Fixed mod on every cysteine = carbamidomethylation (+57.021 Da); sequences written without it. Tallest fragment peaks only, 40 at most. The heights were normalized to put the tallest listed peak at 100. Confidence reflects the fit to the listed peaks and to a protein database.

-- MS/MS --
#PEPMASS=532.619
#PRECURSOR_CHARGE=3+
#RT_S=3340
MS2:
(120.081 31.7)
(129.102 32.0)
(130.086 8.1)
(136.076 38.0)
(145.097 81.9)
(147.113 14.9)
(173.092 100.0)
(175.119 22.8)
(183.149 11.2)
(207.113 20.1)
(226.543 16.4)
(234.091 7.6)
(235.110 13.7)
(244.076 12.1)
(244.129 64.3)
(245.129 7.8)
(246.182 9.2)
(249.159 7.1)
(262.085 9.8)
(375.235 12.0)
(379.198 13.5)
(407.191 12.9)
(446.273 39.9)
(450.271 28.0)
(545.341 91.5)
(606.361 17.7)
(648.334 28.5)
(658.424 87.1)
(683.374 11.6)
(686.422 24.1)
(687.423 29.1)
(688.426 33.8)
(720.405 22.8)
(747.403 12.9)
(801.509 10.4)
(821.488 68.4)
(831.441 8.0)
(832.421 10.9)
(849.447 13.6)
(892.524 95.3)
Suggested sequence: KVESFGVENGVGFVK (confidence 0.99)
Mods: none
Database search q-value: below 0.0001
Species: Fervidobacterium pennivorans
Neutral mass: 1594.835 Da
Peak identities:
- 129.102: y1-18
- 120.081: imm(F)
- 648.334: b6
- 450.271: y4
- 720.405: y7
- 606.361: y6
- 147.113: y1
- 849.447: y8
- 747.403: b7
- 832.421: y8-17
- 246.182: y2
- 130.086: y1-17
- 831.441: y8-18

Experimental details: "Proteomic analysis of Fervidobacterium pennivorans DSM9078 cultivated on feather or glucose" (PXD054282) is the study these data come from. This sample is of Fervidobacterium pennivorans DSM 9078 origin. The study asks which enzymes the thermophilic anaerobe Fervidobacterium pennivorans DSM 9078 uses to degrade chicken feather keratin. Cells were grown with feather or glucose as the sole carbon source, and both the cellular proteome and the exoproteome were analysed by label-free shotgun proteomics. Sample details: strain: DSM 9078; genome: CP003260. Protein digestion was performed with trypsin. Instrument used: Orbitrap Exploris 480.